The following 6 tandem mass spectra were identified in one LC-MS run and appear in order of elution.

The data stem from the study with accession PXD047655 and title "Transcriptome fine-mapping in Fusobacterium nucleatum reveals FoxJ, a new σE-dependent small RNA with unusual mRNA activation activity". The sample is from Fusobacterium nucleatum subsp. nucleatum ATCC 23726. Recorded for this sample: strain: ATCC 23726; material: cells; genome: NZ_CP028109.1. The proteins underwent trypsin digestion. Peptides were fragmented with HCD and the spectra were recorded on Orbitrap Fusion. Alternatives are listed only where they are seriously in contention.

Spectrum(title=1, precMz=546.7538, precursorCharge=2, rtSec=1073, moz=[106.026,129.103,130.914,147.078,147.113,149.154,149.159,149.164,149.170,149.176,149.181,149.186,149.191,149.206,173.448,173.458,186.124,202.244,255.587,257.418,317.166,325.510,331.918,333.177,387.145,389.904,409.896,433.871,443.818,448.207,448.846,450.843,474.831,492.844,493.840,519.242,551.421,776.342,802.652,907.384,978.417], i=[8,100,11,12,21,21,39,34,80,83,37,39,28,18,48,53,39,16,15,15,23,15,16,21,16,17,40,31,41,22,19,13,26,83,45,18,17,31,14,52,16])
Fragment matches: y(1) +K at 147.113, y(3) +AD at 333.177, y(4) +D at 448.207, y(5) +A at 519.242, y(7) +EQ at 776.342, y(8) +M at 907.384, b(2) +GK at 186.124, b(3) +M at 317.166, y(1)-H2O at 129.103
Peptide matches:
1) GKMEQADADK (very strong, 99%)
Mods: none; Mass error: +1.2 ppm; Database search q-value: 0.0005; Source protein: 3-hydroxyacyl-CoA dehydrogenase, NAD binding domain protein (hbd, D5RAC0); Protein positions: 55-64

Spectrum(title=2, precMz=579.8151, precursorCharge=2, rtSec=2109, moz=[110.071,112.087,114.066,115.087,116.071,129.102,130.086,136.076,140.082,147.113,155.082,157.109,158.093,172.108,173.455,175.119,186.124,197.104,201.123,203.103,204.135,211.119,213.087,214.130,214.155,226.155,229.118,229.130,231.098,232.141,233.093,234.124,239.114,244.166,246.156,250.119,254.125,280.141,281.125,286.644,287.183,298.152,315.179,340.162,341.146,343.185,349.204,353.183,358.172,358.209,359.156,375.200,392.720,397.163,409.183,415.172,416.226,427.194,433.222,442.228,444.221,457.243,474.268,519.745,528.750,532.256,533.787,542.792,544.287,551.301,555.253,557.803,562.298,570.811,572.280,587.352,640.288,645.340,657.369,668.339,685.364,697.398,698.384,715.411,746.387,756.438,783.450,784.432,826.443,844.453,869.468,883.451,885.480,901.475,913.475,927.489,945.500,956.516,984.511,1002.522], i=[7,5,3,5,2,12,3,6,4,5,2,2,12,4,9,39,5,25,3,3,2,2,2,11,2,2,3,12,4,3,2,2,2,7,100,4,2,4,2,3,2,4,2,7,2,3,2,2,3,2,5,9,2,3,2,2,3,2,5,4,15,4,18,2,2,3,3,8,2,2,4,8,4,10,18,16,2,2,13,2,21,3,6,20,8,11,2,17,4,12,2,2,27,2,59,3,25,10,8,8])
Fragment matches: y(1) +R at 175.119, y(2) +A at 246.156, y(3) +E at 375.200, y(4) +V at 474.268, y(5) +I at 587.352, y(6) +Q at 715.411, y(6)++ at 358.209, y(7) +E at 844.453, y(8) +T at 945.500, y(9)++ +R at 551.301, b(2) +GR at 214.130, b(3) +T at 315.179, b(4) +E at 444.221, b(5) +Q at 572.280, b(5)++ at 286.644, b(6) +I at 685.364, b(6)++ at 343.185, b(7) +V at 784.432, b(7)++ at 392.720, b(8) +E at 913.475, b(8)++ at 457.243, b(9) +A at 984.511, y(1)-H2O at 157.109, y(1)-NH3 at 158.093, y(2)-NH3 at 229.130, y(3)-NH3 at 358.172, y(6)-H2O at 697.398, y(6)-NH3 at 698.384, y(6)-H2O++ at 349.204, y(7)-H2O at 826.443, y(8)-H2O at 927.489, y(9)-NH3++ at 542.792, b(2)-NH3 at 197.104, b(3)-NH3 at 298.152, b(4)-NH3 at 427.194, b(5)-NH3 at 555.253, b(6)-NH3 at 668.339, a(3) at 287.183, a(4) at 416.226, a(5) at 544.287, a(6) at 657.369, a(7) at 756.438, a(8) at 885.480, a(9) at 956.516, prec-H2O++ at 570.811, internal-VE-CO at 201.123, internal-TE-CO at 203.103, internal-TE-H2O at 213.087, internal-VE at 229.118, internal-TE at 231.098, internal-TEQ-H2O at 341.146, internal-TEQ at 359.156, immonium R-NH3 at 112.087
Peptide matches:
1) GRTEQIVEAR (very strong, 99%)
Mods: none; Mass error: +0.3 ppm; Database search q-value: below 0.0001; Source protein: Precorrin-3B C(17)-methyltransferase (cobJ, D5R9Z3); Protein positions: 167-176

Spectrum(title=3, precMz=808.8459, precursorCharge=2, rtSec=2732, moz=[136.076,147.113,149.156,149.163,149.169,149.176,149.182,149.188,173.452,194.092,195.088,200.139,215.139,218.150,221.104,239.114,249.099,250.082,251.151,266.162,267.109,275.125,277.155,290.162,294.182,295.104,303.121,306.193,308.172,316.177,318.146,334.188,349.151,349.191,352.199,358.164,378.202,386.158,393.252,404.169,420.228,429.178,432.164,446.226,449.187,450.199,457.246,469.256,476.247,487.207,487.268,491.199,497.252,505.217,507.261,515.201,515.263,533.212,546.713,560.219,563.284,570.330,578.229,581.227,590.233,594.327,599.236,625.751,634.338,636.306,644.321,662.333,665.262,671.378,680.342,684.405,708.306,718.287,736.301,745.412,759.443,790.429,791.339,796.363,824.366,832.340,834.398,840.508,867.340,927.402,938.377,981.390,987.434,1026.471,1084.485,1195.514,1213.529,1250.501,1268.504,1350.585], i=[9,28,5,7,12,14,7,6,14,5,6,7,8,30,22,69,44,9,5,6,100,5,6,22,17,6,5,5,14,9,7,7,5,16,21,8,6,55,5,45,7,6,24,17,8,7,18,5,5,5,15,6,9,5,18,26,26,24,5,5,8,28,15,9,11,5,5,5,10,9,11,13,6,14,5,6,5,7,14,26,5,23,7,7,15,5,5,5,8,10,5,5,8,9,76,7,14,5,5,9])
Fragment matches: y(1) +K at 147.113, y(2) +A at 218.150, y(3) +M at 349.191, y(4) +A at 420.228, y(5) +S at 507.261, y(6) +E at 636.306, y(8) +GM at 824.366, y(9) +Y at 987.434, y(10) +P at 1084.485, y(11) +E at 1213.529, y(12) +H at 1350.585, b(2) +EH at 267.109, b(3) +H at 404.169, b(4) +E at 533.212, b(8) at 981.390, b(8)++ at 491.199, b(10)++ +ES at 599.236, b(11) +A at 1268.504, y(2)-H2O at 200.139, y(11)-H2O at 1195.514, b(2)-H2O at 249.099, b(3)-H2O at 386.158, b(4)-H2O at 515.201, b(7)-H2O at 832.340, b(9)-H2O++ at 546.713, b(10)-H2O++ at 590.233, b(11)-H2O at 1250.501, b(11)-H2O++ at 625.751, a(2) at 239.114, a(4) at 505.217, internal-HH at 275.125, internal-PYG at 318.146, internal-PYGM at 449.187, internal-PYGME at 578.229, internal-PYGMES at 665.262, immonium Y at 136.076
Peptide matches:
1) EHHEPYGMESAMAK (very strong, 99%)
Mods: none; Mass error: +0.8 ppm; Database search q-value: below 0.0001; Source protein: Rubredoxin (bcd, D5RDA0); Protein positions: 307-320

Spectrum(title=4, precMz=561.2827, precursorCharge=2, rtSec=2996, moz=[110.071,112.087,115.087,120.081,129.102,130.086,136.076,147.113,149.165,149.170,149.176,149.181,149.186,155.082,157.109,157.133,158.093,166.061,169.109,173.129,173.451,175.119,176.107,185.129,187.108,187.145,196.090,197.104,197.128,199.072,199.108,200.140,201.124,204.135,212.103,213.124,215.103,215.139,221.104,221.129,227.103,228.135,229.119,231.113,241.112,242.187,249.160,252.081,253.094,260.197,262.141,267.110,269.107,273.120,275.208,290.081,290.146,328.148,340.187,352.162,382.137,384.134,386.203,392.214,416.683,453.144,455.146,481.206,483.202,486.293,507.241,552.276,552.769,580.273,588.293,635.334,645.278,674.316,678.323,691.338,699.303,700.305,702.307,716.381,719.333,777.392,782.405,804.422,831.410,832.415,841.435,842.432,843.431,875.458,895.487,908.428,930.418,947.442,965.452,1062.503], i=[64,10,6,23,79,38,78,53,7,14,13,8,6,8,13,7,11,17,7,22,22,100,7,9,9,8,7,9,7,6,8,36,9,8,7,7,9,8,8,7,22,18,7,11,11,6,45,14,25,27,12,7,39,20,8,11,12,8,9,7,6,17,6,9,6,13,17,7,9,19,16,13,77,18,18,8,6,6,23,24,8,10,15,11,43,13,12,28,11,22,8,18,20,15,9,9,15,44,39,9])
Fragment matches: y(1) +R at 175.119, y(2) +D at 290.146, y(6) at 678.323, y(7) +V at 777.392, y(8) +M at 908.428, y(9) +G at 965.452, b(6) at 588.293, b(7) +M at 719.333, b(8) +I at 832.415, b(9) +D at 947.442, y(1)-H2O at 157.109, y(1)-NH3 at 158.093, y(2)-NH3 at 273.120, y(3)-NH3 at 386.203, b(2)-NH3 at 197.104, b(3)-NH3 at 328.148, b(7)-NH3 at 702.307, b(9)-NH3 at 930.418, a(7) at 691.338, a(8) at 804.422, prec-H2O++ at 552.276, prec-NH3++ at 552.769, immonium R-NH3 at 112.087
Peptide matches:
1) RGMVSGMIDR (very strong, 99%)
Mods: none; Mass error: +2.4 ppm; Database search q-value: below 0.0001; Source protein: Elongation factor G (fusA, Q8R602); Protein positions: 628-637

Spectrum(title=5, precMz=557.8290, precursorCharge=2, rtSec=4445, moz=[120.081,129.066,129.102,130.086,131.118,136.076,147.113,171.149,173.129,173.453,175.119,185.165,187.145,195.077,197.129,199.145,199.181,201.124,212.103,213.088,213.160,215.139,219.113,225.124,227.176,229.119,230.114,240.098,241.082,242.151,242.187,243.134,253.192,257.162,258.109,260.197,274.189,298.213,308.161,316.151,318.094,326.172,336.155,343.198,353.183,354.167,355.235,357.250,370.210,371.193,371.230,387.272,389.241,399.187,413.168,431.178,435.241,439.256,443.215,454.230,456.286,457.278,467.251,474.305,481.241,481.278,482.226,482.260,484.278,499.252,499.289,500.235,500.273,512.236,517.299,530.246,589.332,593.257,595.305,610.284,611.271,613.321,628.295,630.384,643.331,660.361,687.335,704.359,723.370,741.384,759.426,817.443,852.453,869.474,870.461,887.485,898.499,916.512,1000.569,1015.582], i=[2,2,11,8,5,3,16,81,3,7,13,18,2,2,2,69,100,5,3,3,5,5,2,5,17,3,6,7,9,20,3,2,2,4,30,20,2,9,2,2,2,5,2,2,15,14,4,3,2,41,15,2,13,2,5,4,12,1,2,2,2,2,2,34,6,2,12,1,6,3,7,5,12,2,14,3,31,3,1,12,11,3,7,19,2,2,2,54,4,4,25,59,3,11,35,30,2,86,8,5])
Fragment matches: y(1) +R at 175.119, y(2) +V at 274.189, y(3) +I at 387.272, y(4) +S at 474.305, y(5) +D at 589.332, y(6) +D at 704.359, y(7) +I at 817.443, y(8) +V at 916.512, y(9) +V at 1015.582, b(2) +VV at 199.145, b(3) +V at 298.213, y(2)-NH3 at 257.162, y(4)-NH3 at 457.278, y(6)-NH3 at 687.335, y(8)-H2O at 898.499, y(9)-H2O++ at 499.289, a(2) at 171.149, internal-DSI at 316.151, internal-DDS at 318.094, internal-IDDS at 431.178, internal-VIDD at 443.215
Peptide matches:
1) VVVIDDSIVR (very strong, 99%)
Mods: none; Mass error: +3.7 ppm; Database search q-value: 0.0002; Source protein: Amidophosphoribosyltransferase (purF, D5RA29); Protein positions: 349-358
Probable co-eluting peptide: IIQELQELK [z=2] - y(1) at 147.113, b(2) at 227.176, y(2) at 260.197, b(3) at 355.235, y(3) at 389.241, b(4) at 484.278, y(4) at 517.299, y(5) at 630.384, y(6) at 759.426, y(7) at 887.485, y(8) at 1000.569

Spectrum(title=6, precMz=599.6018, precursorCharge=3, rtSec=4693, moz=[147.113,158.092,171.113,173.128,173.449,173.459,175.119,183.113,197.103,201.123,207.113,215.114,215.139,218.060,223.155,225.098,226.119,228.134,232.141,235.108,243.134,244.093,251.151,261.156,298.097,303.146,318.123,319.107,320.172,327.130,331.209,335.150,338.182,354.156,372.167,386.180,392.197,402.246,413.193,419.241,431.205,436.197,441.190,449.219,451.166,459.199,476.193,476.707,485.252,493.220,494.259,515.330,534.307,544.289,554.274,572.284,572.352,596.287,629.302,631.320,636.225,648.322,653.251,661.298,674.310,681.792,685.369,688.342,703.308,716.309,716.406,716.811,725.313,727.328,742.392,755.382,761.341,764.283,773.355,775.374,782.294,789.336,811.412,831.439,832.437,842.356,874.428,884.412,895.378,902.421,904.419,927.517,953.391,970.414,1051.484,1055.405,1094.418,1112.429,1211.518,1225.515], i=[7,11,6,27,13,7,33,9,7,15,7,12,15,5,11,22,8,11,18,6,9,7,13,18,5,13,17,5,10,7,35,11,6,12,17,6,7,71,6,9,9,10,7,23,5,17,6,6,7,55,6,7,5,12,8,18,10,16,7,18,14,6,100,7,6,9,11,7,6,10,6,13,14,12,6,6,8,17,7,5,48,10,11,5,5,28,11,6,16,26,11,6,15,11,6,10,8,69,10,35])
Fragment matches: y(1) +R at 175.119, y(2) +C[Carbamidomethyl] at 335.150, y(3) +T at 436.197, y(4) +G at 493.220, y(5) +C[Carbamidomethyl] at 653.251, y(5)++ at 327.130, y(6) +E at 782.294, y(7) +L at 895.378, y(8) +C[Carbamidomethyl] at 1055.405, y(9) +G at 1112.429, y(10) +L at 1225.515, y(11)++ +H at 681.792, y(12)++ +S at 725.313, y(14)++ +SF at 842.356, b(2) +LS at 201.123, b(5) +FSH at 572.284, b(6) +L at 685.369, b(7) +G at 742.392, b(8) +C[Carbamidomethyl] at 902.421, y(1)-NH3 at 158.092, y(2)-NH3 at 318.123, y(4)-NH3 at 476.193, y(5)-NH3 at 636.225, y(6)-H2O at 764.283, y(9)-H2O at 1094.418, y(12)-H2O++ at 716.309, b(2)-H2O at 183.113, b(5)-H2O at 554.274, b(8)-H2O at 884.412, a(2) at 173.128, a(5) at 544.289, a(8) at 874.428, internal-LG at 171.113, internal-SH-CO at 197.103, internal-SF-CO at 207.113, internal-LE-CO at 215.139, internal-GC[Carbamidomethyl] at 218.060, internal-HL-CO at 223.155, internal-SH at 225.098, internal-SF at 235.108, internal-LE at 243.134, internal-HL at 251.151, internal-C[Carbamidomethyl]GT at 319.107, internal-SHL-H2O at 320.172, internal-SHL at 338.182, internal-FSH-H2O at 354.156, internal-FSH at 372.167, internal-SFSH at 459.199, internal-FSHL at 485.252, y(12)-H2O++ M+1 at 716.811
Peptide matches:
1) LSFSHLGC[Carbamidomethyl]LEC[Carbamidomethyl]GTC[Carbamidomethyl]R (very strong, 99%)
Mods: carbamidomethylation on C8, carbamidomethylation on C11 and carbamidomethylation on C14; Mass error: +1.8 ppm; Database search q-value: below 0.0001; Source protein: Ferredoxin family protein (HMPREF0397_1658, D5REM3); Protein positions: 55-69